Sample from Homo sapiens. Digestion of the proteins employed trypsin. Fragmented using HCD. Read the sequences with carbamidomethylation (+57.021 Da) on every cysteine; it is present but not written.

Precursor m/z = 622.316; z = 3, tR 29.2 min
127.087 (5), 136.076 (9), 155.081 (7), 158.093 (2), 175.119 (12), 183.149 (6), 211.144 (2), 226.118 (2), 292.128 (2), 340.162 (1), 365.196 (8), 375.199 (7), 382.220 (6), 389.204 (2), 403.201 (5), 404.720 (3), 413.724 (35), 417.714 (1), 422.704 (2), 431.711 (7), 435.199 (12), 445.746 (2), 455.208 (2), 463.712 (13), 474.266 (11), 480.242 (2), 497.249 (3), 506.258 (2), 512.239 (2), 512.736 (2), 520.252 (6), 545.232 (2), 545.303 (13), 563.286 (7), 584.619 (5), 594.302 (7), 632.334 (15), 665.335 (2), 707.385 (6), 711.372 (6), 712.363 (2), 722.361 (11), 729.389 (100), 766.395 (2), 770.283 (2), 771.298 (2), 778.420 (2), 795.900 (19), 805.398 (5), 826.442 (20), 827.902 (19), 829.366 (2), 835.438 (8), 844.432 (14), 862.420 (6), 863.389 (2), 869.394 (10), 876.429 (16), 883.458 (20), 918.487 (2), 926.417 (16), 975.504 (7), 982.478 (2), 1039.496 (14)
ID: LPGARPDAGM(ox)GPPSAVAER 0.99
Modified residues: oxidation on M10; Elemental formula: C78H129N25O26S; Theoretical neutral mass: 1863.9261 Da; Protein match: E3 ubiquitin-protein ligase Jade-2 (JADE2, Q9NQC1); Position in protein: 720-738; Protein's organism: Homo sapiens; Observed mass: 1863.926 Da
Peak assignments:
y1 175.119
y3 375.199
y4 474.266
y5 545.303
y6 632.334
y7 729.389
y7²⁺ 365.196
y8 826.442
y8²⁺ 413.724
y9 883.458
y17²⁺ 827.902
y18²⁺ 876.429
y18³⁺ 584.619
b2 211.144
b7 707.385
b8 778.420
b9 835.438
b10 982.478
b11 1039.496
b11²⁺ 520.252
y1-NH3 158.093
y7-H2O 711.372
y7-NH3 712.363
y8-H2O²⁺ 404.720
y17-CH4SO²⁺ 795.900
y18-CH4SO²⁺ 844.432
b11-CH4SO 975.504
a2 183.149
internal-PG-CO 127.087
internal-PG 155.081
internal-PGA 226.118
internal-PGAR 382.220
internal-PGARPD 594.302